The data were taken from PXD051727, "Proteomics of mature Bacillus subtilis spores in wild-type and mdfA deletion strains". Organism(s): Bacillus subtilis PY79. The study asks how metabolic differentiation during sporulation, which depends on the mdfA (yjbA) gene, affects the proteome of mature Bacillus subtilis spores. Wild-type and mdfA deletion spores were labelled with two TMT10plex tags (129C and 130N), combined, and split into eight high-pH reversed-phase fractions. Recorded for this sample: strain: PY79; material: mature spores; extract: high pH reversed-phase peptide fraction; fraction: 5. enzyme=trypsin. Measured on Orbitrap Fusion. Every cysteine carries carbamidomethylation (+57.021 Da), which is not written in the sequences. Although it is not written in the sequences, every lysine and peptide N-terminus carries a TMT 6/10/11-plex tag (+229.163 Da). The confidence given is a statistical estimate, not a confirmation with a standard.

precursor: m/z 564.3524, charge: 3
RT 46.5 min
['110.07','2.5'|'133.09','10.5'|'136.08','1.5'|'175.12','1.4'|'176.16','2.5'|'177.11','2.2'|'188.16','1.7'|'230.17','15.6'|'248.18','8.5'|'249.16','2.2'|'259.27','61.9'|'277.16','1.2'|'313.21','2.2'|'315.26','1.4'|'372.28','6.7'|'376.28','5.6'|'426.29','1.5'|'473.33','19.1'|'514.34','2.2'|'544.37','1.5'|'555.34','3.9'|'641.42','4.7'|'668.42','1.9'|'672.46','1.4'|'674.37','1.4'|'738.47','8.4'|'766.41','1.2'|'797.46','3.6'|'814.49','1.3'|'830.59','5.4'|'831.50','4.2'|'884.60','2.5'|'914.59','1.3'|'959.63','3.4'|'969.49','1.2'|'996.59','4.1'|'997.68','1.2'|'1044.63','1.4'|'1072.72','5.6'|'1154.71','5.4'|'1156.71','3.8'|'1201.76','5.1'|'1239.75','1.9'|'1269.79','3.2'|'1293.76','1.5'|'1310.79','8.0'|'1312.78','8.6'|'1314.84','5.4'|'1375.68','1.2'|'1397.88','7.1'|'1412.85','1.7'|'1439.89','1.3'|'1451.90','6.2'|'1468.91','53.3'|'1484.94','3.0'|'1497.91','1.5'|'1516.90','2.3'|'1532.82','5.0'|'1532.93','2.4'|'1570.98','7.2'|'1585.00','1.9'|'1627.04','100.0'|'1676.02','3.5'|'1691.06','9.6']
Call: M[+15.9949]IEIEKPK [fairly high, 90%]
PTMs: oxidation on M1
Cleavages seen: 7 of 7
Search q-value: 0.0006
Source protein: DNA-directed RNA polymerase subunit alpha (rpoA, P20429)
Residues: 1-8
Organism: Bacillus subtilis
Precursor neutral mass: 1690.035 Da
Order taken from the database: none
Peaks accounted for:
['110.07','2.5' <n/a>|'133.09','10.5' <n/a>|'136.08','1.5' <n/a>|'175.12','1.4' <n/a>|'176.16','2.5' <n/a>|'177.11','2.2' <n/a>|'188.16','1.7' <n/a>|'230.17','15.6' <intact tag>|'248.18','8.5' <n/a>|'249.16','2.2' <n/a>|'259.27','61.9' <n/a>|'277.16','1.2' <n/a>|'313.21','2.2' <n/a>|'315.26','1.4' <n/a>|'372.28','6.7' <n/a>|'376.28','5.6' <y1>|'426.29','1.5' <b2-CH4SO>|'473.33','19.1' <y2>|'514.34','2.2' <n/a>|'544.37','1.5' <n/a>|'555.34','3.9' <b3-CH4SO>|'641.42','4.7' <n/a>|'668.42','1.9' <b4-CH4SO>|'672.46','1.4' <n/a>|'674.37','1.4' <n/a>|'738.47','8.4' <n/a>|'766.41','1.2' <n/a>|'797.46','3.6' <b5-CH4SO>|'814.49','1.3' <n/a>|'830.59','5.4' <y3>|'831.50','4.2' <n/a>|'884.60','2.5' <n/a>|'914.59','1.3' <n/a>|'959.63','3.4' <y4>|'969.49','1.2' <n/a>|'996.59','4.1' <n/a>|'997.68','1.2' <n/a>|'1044.63','1.4' <n/a>|'1072.72','5.6' <y5>|'1154.71','5.4' <n/a>|'1156.71','3.8' <n/a>|'1201.76','5.1' <y6>|'1239.75','1.9' <n/a>|'1269.79','3.2' <n/a>|'1293.76','1.5' <n/a>|'1310.79','8.0' <n/a>|'1312.78','8.6' <n/a>|'1314.84','5.4' <y7>|'1375.68','1.2' <n/a>|'1397.88','7.1' <n/a>|'1412.85','1.7' <n/a>|'1439.89','1.3' <n/a>|'1451.90','6.2' <n/a>|'1468.91','53.3' <n/a>|'1484.94','3.0' <n/a>|'1497.91','1.5' <n/a>|'1516.90','2.3' <n/a>|'1532.82','5.0' <n/a>|'1532.93','2.4' <n/a>|'1570.98','7.2' <n/a>|'1585.00','1.9' <n/a>|'1627.04','100.0' <n/a>|'1676.02','3.5' <n/a>|'1691.06','9.6' <n/a>]